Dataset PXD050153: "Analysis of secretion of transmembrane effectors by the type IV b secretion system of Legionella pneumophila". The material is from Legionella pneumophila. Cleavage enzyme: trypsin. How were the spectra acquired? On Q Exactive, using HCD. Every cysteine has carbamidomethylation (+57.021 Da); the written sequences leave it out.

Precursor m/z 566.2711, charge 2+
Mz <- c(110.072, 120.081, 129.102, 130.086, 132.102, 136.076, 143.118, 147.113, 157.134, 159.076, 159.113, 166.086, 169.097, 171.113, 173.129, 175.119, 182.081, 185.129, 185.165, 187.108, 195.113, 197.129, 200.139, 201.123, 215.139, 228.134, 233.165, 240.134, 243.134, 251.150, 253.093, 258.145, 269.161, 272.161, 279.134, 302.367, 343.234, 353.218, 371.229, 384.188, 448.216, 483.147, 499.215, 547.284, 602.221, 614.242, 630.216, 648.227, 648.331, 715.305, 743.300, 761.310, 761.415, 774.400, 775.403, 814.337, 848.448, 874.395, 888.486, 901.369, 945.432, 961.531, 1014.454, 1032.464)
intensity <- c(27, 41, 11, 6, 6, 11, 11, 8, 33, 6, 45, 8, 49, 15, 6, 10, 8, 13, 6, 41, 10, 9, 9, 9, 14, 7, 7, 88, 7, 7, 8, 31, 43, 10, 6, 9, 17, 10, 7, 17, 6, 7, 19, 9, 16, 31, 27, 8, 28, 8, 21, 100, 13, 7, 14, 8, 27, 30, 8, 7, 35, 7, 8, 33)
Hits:
1. VSAIFDDDHI: 0.99
Molecular formula: C50H74N12O18
Share of listed intensity explained: 68%
Cleavages seen: 9 of 9
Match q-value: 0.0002
Protein: Signal recognition particle receptor FtsY (ftsY, A0A4V4PB81)
Location: 359-368
Measured neutral mass: 1130.528 Da
Termini: one end was not made by the enzyme
Residues whose order the peaks leave open: none
Ion assignments: 761.310 [y6]; 240.134 [b3-H2O]; 169.097 [b2-H2O]; 159.113 [a2]; 269.161 [y2]; 187.108 [b2]; 120.081 [immonium F]; 945.432 [y8]; 1032.464 [y9]; 157.134 [internal AI-CO]; 614.242 [y5]; 258.145 [b3]; 874.395 [y7]; 110.072 [immonium H]; 743.300 [y6-H2O]; 499.215 [y4]; 343.234 [a4]; 384.188 [y3]; 185.129 [internal AI]; 272.161 [internal SAI]; 353.218 [b4-H2O]; 253.093 [internal DH]; 1014.454 [y9-H2O]; 371.229 [b4]; 251.150 [y2-H2O]; 483.147 [internal DDDH]; 159.076 [internal SA]; 132.102 [y1]